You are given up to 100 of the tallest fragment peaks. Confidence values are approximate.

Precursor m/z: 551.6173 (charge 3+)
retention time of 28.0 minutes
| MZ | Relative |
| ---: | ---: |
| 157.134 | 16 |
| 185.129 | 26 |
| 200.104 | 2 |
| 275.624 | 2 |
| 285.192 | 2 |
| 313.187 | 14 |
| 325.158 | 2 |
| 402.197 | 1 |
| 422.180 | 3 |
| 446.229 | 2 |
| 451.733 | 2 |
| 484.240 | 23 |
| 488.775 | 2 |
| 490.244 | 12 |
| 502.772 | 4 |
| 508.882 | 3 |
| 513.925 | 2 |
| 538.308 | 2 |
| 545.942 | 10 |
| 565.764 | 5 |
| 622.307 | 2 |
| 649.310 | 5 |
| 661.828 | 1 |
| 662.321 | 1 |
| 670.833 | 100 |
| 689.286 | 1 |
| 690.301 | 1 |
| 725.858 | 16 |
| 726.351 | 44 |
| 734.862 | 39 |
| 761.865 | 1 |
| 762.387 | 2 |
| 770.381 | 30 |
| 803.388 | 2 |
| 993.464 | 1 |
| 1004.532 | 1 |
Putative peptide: LAQPLHAC[Carbamidomethyl]LVQC[Carbamidomethyl]SR
Chance of being right: 0.99
Modified residues: carbamidomethylation on C8 and carbamidomethylation on C12
Formula: C69H117N23O20S2
Precursor error: +0.8 ppm
Intensity explained: 90%
Order not shown by the fragments: A7-C8, C12-R14
Assignments:
157.134: a2
185.129: b2
200.104: int(AQ)
275.624: y4 2+
285.192: a3
313.187: b3
325.158: y5 2+
422.180: y3
446.229: b8 2+
490.244: y12 3+
502.772: b9 2+
513.925: y13 3+
545.942: prec-NH3 3+
565.764: y9 2+
622.307: y10 2+
649.310: y5
661.828: y11-H2O 2+
662.321: y11-NH3 2+
670.833: y11 2+
725.858: y12-H2O 2+
726.351: y12-NH3 2+
734.862: y12 2+
761.865: y13-NH3 2+
762.387: y6
770.381: y13 2+
993.464: y8
1004.532: b9

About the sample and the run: Recorded for this sample: run type: standard. Fragmented by HCD. No biological sample was used; the peptides were synthesised.